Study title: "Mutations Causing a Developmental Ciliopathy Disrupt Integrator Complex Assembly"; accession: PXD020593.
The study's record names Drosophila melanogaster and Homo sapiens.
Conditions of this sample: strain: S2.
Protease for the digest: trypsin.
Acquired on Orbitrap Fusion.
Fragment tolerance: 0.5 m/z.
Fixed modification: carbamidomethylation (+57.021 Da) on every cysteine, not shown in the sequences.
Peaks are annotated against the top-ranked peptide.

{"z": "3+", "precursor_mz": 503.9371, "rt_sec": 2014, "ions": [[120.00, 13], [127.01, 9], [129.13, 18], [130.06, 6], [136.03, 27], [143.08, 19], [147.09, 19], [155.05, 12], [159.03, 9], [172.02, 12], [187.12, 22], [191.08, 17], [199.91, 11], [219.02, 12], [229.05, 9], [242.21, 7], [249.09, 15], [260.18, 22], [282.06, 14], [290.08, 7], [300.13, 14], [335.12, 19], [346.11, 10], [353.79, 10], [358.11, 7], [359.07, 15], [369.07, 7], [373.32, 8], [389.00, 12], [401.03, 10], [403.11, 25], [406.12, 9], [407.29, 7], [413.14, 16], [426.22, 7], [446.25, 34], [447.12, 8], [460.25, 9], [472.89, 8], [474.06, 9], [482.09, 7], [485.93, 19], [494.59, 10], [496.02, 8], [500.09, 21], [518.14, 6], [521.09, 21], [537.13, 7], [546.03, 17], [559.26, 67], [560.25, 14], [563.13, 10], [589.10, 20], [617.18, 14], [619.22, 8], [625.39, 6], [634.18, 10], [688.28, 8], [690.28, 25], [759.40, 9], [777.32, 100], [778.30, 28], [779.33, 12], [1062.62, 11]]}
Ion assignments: 147.09: y1 +K, 260.18: y2 +L, 359.07: y3 +V, 446.25: y4 +S, 559.26: y5 +L, 690.28: y6 +M, 777.32: y7 +S, 474.06: y9 2+ +AV, 1062.62: y10 +D, 172.02: b2 +GN, 335.12: b3 +Y, 563.13: b5 +ID, 634.18: b6 +A, 242.21: y2-H2O, 155.05: b2-NH3, 358.11: b7-H2O 2+, 136.03: immonium Y, 447.12: y4 isotope, 560.25: y5 isotope, 778.30: y7 isotope
Possible sequences:
#1 GNYIDAVSMLSVLK, probability 0.99
Calculated monoisotopic mass: 1508.7909 Da
Error: -0.9 ppm
Share of listed intensity explained: 46%
Bonds covered: 12 of 13
Protein match: Integrator complex subunit 8 (IntS8, A1ZAK1)
Observed mass: 1508.789 Da